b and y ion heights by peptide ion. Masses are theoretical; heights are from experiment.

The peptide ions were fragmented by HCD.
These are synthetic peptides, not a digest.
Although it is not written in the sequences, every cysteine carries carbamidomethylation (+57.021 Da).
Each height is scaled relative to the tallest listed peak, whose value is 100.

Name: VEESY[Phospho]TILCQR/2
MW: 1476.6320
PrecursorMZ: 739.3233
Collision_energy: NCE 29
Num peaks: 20
175.119 13 y1
229.118 69 b2
303.178 20 y2
358.161 19 b3
445.193 5 b4
463.208 100 y3
560.746 10 y8^2
576.292 91 y4
625.268 10 y9^2
688.223 4 b5
689.376 38 y5
689.789 7 y10^2
789.270 5 b6
790.424 65 y6
902.354 4 b7
1015.438 4 b8
1033.454 34 y7
1120.486 73 y8
1249.528 23 y9
1378.571 5 y10

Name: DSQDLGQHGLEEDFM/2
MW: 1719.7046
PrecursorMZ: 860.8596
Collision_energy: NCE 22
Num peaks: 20
150.058 15 y1
297.127 53 y2
412.154 9 y3
446.152 27 b4
541.196 17 y4
559.236 20 b5
590.765 14 b11^2
655.286 14 b12^2
670.239 7 y5
712.800 100 b13^2
759.830 11 y13^2
786.334 74 b14^2
977.403 8 y8
1051.480 37 b10
1162.483 32 y10
1180.523 25 b11
1275.567 8 y11
1309.566 27 b12
1390.594 11 y12
1424.592 37 b13

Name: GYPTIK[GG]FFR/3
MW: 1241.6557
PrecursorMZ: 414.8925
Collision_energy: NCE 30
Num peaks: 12
175.119 24 y1
221.092 26 b2
235.132 2 y3^2
322.187 34 y2
356.200 6 y4^2
412.742 11 y5^2
463.266 6 y6^2
469.256 73 y3
511.793 80 y7^2
711.394 76 y4
824.478 83 y5
925.525 100 y6

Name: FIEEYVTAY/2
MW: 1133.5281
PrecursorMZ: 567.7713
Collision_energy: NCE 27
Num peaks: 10
182.081 100 y1
253.118 26 y2
261.160 7 b2
354.166 8 y3
390.202 4 b3
519.245 11 b4
682.308 15 b5
781.377 8 b6
882.424 4 b7
953.461 6 b8

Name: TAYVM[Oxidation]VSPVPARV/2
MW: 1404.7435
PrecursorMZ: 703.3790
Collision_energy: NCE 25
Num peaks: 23
173.092 11 b2
274.187 5 y2
336.155 58 b3
345.224 3 y3
435.224 24 b4
442.277 100 y4
486.271 11 y9^2
535.805 18 y10^2
541.346 2 y5
582.259 21 b5
617.337 29 y11^2
638.398 67 y6
644.840 5 b12^2
652.855 2 y12^2
681.328 21 b6
725.430 76 y7
768.360 10 b7
824.499 30 y8
865.412 2 b8
964.481 12 b9
971.534 34 y9
1070.603 12 y10
1233.666 4 y11

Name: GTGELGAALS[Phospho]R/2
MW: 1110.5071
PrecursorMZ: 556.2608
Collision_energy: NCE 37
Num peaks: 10
159.076 100 b2
175.119 69 y1
216.098 11 b3
345.140 58 b4
384.194 21 y7^2
458.225 9 b5
526.238 26 y4
597.276 15 y5
654.297 56 y6
767.381 27 y7

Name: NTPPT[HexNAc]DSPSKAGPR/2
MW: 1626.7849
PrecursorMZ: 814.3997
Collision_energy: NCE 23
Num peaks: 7
216.098 2 b2
706.854 100 y12^2
757.378 2 y13^2
799.442 4 y8
829.357 1 b6
1315.649 2 y11
1412.702 2 y12

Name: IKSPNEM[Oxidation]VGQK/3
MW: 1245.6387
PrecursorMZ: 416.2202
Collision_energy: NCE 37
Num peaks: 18
147.113 59 y1
216.134 19 y4^2
242.186 30 b2
270.661 2 b5^2
275.171 14 y2
289.652 2 y5^2
329.218 21 b3
332.193 100 y3
335.182 2 b6^2
431.261 74 y4
459.721 22 y8^2
540.314 5 b5
578.297 19 y5
669.357 6 b6
707.339 11 y6
821.382 17 y7
918.435 14 y8
1005.467 5 y9

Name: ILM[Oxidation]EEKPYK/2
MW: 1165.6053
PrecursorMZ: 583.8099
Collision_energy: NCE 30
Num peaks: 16
147.113 17 y1
227.175 41 b2
310.176 7 y2
374.211 13 b3
407.229 46 y3
470.726 72 y7^2
503.253 5 b4
527.268 97 y8^2
535.324 19 y4
632.296 4 b5
664.366 19 y5
760.391 1 b6
793.409 52 y6
940.444 100 y7
1020.507 5 b8
1053.529 22 y8

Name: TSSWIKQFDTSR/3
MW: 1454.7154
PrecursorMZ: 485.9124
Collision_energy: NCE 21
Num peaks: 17
189.087 19 b2
262.151 1 y2
363.199 7 y3
416.222 2 b7^2
441.227 8 y7^2
478.226 8 y4
489.756 1 b8^2
497.769 15 y8^2
547.269 2 b9^2
575.282 1 b5
590.809 22 y9^2
625.294 10 y5
634.325 100 y10^2
677.841 23 y11^2
753.353 5 y6
831.436 2 b7
881.448 2 y7